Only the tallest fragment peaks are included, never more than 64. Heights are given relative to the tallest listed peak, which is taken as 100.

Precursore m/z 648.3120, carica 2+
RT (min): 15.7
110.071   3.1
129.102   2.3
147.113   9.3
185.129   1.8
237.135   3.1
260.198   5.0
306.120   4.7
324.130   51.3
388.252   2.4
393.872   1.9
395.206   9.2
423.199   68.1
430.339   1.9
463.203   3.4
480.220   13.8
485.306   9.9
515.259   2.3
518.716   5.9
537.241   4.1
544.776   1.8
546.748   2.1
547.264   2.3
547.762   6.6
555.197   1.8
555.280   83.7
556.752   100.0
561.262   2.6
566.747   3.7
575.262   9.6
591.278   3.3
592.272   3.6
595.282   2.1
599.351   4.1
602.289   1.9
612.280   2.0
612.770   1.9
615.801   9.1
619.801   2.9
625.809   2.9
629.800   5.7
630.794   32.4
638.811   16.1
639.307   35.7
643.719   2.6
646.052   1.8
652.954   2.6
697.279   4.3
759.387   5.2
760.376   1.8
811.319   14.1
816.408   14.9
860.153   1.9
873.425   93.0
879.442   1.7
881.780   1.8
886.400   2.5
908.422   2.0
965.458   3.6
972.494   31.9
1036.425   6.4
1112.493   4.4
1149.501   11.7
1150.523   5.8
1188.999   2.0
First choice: GEHVGGC[Carbamidomethyl]NPQLK
Chance of being right: 0.99
Alternatives: -
Modified residues: carbamidomethylation on C7
Backbone bonds with an ion: 11 of 11
Observed mass: 1294.609 Da
Annotation:
y1+	147.113
y2+	260.198
y3+	388.252
y4+	485.306
y5+	599.351
y6+	759.387
y7+	816.408
y8+	873.425
y9+	972.494
y10++	555.280
y11++	619.801
b3+	324.130
b4+	423.199
b5+	480.220
b6+	537.241
b7+	697.279
b8+	811.319
b10+	1036.425
b10++	518.716
b11+	1149.501
b11++	575.262
y1-H2O+	129.102
b3-H2O+	306.120
b11-NH3++	566.747
a4+	395.206
parent-H2O++	639.307
int HV	237.135
Imm-H	110.071

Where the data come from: Experimental condition: run type: standard. The experiment used HCD for fragmentation. Material: synthetic peptides.